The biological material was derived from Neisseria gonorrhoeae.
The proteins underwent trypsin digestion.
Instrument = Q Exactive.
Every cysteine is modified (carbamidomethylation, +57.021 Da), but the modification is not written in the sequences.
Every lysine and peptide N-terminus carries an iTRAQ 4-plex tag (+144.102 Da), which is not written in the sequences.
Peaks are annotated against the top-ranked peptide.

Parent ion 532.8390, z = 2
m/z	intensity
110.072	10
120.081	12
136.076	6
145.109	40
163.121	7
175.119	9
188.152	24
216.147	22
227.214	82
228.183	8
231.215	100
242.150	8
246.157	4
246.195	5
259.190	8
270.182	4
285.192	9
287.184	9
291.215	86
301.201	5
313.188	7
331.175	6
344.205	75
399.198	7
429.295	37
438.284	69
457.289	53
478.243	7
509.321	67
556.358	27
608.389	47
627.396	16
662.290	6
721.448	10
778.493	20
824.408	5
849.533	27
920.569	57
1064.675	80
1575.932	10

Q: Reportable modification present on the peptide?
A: None.

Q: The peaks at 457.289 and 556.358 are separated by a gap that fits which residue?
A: The observed gap, 99.069, agrees with the residue mass of valine (V), 99.068.

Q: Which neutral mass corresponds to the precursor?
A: From (m/z − 1.00728) × 2 we get 1063.663 Da.

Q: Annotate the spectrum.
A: y1 = 291.22; y2 = 438.28; y3 = 509.32; y4 = 608.39; y6 = 778.49; y7 = 849.53; b1 = 216.15; b2 = 287.18; b3 = 344.21; b4 = 457.29; b5 = 556.36; b6 = 627.40; a1 = 188.15; a2 = 259.19; a4 = 429.30; p = 1064.68; int AGI = 242.15; int GIV = 270.18; immonium F = 120.08; cleaved tag = 145.11

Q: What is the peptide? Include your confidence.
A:
* AAGIVAFK | confident

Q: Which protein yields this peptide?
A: Dihydroorotase (pyrC, Q5F9Y1), residues 91 to 98.

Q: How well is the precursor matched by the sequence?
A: Error +0.1 ppm vs. calculated m/z 532.8390.

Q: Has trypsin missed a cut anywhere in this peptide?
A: No site was missed.

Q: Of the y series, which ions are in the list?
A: y1, y2, y3, y4, y6 and y7.